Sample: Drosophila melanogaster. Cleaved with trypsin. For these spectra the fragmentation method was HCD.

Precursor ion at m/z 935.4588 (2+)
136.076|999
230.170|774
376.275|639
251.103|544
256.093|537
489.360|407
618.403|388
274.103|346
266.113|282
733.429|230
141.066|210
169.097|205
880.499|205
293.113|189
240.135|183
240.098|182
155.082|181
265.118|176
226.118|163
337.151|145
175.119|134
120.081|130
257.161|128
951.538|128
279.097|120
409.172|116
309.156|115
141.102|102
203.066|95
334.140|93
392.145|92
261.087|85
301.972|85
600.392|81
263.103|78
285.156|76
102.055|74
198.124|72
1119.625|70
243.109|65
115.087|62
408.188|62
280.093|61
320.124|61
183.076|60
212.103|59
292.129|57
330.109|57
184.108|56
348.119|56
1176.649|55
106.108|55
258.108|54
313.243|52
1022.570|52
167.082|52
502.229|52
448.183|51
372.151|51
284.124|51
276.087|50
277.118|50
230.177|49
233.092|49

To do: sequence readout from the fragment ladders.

The neutral mass calculated from the precursor m/z 935.4588 and charge 2+ is 1868.903 Da.

y ladder from the C-terminus, baseline water + proton = 19.018:
y1 376.275: +357.257 = K(+229.16)
y2 489.360: +113.085 = L/I
y3 618.403: +129.043 = E
y4 733.429: +115.026 = D
y5 880.499: +147.070 = F
y6 951.538: +71.039 = A
y7 1022.570: +71.032 = A
y8 1119.625: +97.055 = P
y9 1176.649: +57.024 = G
What remains between the final y ion and the whole peptide (MH+)? 693.26 = residues left unassigned

Partial sequence: {693.26}GPAAFDELK[TMT6plex]. Any L could be I.

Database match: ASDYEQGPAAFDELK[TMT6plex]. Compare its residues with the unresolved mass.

The gap of 693.26 is ASDYEQ, calculated 693.261.
Calculated mass 1868.900 Da; observed 1868.903 Da.

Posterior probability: 99%
Matched peaks: {"102.055": "immonium E", "120.081": "immonium F", "136.076": "immonium Y", "141.066": "b2-H2O", "141.102": "internal PA-CO", "155.082": "internal GP", "169.097": "internal PA", "203.066": "internal SD", "226.118": "internal GPA", "230.170": "intact tag", "240.098": "internal EQ-H2O", "240.135": "internal PAA", "251.103": "internal DY-CO", "256.093": "b3-H2O", "258.108": "internal EQ", "263.103": "internal FD", "265.118": "internal YE-CO", "274.103": "b3", "279.097": "internal DY", "293.113": "internal YE", "334.140": "internal AFD", "376.275": "y1", "392.145": "internal FDE", "489.360": "y2", "502.229": "internal PAAFD", "600.392": "y3-H2O", "618.403": "y3", "733.429": "y4", "880.499": "y5", "951.538": "y6", "1022.570": "y7", "1119.625": "y8", "1176.649": "y9"}